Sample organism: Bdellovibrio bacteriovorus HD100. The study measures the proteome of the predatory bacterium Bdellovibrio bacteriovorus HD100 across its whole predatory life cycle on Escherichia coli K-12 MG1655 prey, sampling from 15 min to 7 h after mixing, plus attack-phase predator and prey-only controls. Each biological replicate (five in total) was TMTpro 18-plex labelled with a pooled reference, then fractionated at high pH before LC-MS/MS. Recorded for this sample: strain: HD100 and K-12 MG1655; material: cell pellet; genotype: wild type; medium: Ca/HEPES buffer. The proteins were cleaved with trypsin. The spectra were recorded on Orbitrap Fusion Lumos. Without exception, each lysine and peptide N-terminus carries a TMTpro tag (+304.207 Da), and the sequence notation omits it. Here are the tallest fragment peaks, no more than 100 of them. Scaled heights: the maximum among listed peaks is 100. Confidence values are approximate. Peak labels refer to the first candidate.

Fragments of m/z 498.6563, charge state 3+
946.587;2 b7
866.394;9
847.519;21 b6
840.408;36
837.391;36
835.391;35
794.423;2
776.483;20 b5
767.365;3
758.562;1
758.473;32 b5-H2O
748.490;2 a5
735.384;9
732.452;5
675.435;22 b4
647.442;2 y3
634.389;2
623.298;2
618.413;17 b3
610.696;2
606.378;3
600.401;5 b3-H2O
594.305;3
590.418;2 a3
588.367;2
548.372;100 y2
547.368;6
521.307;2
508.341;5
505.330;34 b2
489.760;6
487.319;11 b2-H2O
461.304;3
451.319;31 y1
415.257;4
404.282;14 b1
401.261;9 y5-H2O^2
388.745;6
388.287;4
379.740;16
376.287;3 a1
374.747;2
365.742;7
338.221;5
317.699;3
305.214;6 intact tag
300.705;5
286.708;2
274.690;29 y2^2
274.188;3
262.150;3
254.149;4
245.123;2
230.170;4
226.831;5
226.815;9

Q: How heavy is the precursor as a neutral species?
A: Applying (m/z − 1.00728) × 3 yields 1492.947 Da.

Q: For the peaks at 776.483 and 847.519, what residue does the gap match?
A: A gap of 71.036 fits alanine (A), residue mass 71.037.

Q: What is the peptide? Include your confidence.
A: VTIGTAVPK
Posterior probability: 0.99

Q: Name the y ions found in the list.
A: y1, y2 and y3.

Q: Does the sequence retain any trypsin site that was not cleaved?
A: No.

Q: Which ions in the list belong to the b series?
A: b1, b2, b3, b4, b5, b6 and b7.

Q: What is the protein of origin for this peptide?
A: Cell shape-determining protein MreB (mreB, Q6MMA0), residues 221 to 229.